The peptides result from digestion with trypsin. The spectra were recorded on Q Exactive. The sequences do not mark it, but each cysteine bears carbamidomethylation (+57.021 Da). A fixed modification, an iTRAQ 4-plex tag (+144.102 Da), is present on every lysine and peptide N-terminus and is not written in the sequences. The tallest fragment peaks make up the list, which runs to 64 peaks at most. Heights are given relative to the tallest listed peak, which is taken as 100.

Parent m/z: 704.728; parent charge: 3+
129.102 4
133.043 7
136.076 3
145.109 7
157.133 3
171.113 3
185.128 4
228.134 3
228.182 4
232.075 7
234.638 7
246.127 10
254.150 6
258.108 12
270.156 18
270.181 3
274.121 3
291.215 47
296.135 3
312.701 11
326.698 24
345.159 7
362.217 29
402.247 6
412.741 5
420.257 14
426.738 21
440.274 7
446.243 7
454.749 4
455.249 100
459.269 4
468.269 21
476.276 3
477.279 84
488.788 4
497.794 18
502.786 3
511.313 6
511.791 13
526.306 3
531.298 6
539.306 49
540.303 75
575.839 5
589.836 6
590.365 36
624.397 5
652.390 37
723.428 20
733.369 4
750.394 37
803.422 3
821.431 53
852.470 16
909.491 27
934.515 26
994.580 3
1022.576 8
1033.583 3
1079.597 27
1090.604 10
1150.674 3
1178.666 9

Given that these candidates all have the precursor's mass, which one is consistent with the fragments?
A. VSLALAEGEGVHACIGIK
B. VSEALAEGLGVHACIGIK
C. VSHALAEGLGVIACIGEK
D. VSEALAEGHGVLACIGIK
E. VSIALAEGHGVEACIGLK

C fits best. Tally of matched b and y ions: 1 for A, 2 for B, 27 for C, 2 for D and 10 for E.

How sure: confident, 99%
Peak identities:
ion	m/z
y1	291.22
y2	420.26
y3	477.28
y4	590.37
y5	750.39
y6	821.43
y7	934.52
y8	1033.58
y9	1090.60
b3	468.27
b3++	234.64
b4	539.31
b4++	270.16
b5	652.39
b5++	326.70
b6	723.43
b6++	362.22
b7	852.47
b7++	426.74
b8	909.49
b8++	455.25
b9	1022.58
b9++	511.79
b10	1079.60
b10++	540.30
b11	1178.67
b11++	589.84
y2-H2O	402.25
y3-H2O	459.27
y5-NH3	733.37
y6-H2O	803.42
b8-H2O++	446.24
b9-H2O++	502.79
b10-H2O++	531.30
a3	440.27
a4	511.31
a5	624.40
a9	994.58
a11	1150.67
int. AL-CO	157.13
int. GL	171.11
int. AL	185.13
int. GLG	228.13
int. AC	232.08
int. CI-CO	246.13
int. AEG	258.11
int. LGV	270.18
int. CI	274.12
int. SHA	296.14
int. IAC	345.16
imm(C(cam))	133.04
tag ion	145.11